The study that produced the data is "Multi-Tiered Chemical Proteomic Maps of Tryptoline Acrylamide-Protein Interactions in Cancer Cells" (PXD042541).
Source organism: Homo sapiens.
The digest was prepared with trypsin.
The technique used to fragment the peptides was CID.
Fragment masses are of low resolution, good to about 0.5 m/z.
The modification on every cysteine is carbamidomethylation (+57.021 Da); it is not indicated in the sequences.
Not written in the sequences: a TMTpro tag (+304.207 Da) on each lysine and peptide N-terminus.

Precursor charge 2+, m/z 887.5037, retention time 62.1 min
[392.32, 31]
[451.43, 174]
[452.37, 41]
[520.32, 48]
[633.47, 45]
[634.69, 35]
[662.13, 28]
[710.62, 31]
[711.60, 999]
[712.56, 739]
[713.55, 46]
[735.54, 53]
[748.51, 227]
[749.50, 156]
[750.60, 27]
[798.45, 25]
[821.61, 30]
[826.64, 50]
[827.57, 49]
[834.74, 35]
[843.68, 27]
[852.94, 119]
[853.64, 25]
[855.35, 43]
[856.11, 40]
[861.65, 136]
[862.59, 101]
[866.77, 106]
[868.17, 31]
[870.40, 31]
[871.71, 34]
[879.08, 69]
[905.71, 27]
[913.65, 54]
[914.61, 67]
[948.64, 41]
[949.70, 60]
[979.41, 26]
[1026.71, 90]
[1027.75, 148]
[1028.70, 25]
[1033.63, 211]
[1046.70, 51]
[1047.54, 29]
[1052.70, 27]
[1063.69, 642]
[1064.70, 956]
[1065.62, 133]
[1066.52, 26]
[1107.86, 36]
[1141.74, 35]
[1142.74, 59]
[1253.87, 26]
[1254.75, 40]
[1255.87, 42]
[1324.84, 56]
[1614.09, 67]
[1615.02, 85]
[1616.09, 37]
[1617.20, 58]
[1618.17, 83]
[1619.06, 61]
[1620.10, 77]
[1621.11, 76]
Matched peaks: b1 at 392.32; y1 at 451.43; y1 isotope at 452.37; b2 at 520.32; b3 at 633.47; y3 at 711.60; b4 at 748.51; y4 at 826.64; b5-H2O at 843.68; b5 at 861.65; y5 at 913.65; b6 at 948.64; y6 at 1026.71; b7-NH3 at 1046.70; b7-NH3 isotope at 1047.54; b7 at 1063.69; y7 at 1141.74; b8-H2O at 1142.74; y8 at 1254.75
Match: SQLDISDPYK
Posterior probability: 99%
Modified residues: only the fixed ones
Chemical formula: C67[13C]14H130N14[15N]4O25
Theoretical neutral mass: 1772.9806 Da
Mass error: +6.9 ppm
Explained intensity: 40%
Cleavages seen: 8 of 9
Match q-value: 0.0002
Order taken from the database: P8-Y9